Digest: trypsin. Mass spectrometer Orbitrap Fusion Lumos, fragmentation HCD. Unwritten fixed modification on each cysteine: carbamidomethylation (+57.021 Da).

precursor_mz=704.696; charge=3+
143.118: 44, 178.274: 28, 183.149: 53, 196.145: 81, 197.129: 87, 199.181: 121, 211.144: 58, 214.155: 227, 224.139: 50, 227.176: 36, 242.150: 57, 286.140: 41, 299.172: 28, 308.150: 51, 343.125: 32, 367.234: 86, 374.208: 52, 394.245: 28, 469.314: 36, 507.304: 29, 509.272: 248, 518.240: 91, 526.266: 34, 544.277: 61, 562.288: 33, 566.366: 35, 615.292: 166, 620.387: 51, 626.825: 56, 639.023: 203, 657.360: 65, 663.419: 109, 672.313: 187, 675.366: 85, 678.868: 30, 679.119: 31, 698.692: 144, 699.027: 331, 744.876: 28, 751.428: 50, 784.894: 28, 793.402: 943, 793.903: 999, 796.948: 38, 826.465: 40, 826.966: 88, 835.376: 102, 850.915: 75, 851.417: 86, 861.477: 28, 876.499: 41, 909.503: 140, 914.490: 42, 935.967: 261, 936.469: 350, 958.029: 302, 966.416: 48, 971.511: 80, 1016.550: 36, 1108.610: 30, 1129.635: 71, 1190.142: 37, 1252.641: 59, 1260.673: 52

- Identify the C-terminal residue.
  The residue is lysine (K).

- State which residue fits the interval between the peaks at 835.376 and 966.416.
  Gap of 131.040 observed, consistent with residue mass 131.040 for methionine (M).

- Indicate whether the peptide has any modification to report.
  The answer is no.

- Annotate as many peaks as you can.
  518.240 (y5); 615.292 (y6); 308.150 (y6^2+); 672.313 (y7); 835.376 (y8); 966.416 (y9); 744.876 (y14^2+); 793.402 (y15^2+); 850.915 (y16^2+); 935.967 (y18^2+); 242.150 (b2); 299.172 (b3); 784.894 (y15-NH3^2+); 224.139 (b2-H2O); 394.245 (b4-H2O); 509.272 (b5-H2O); 1016.550 (b10-NH3); 1129.635 (b11-NH3); 1260.673 (b12-NH3); 214.155 (a2); 698.692 (precursor-H2O^3+); 699.027 (precursor-NH3^3+); 286.140 (int. GID); 507.304 (int. PPRGV); 620.387 (int. PPRGVL); 793.903 (y15^2+ M+1); 851.417 (y16^2+ M+1); 936.469 (y18^2+ M+1)

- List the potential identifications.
  QIGIDPPRGVLMYGPPGCGK
Certainty: firm, 99%

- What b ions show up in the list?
  b2 and b3.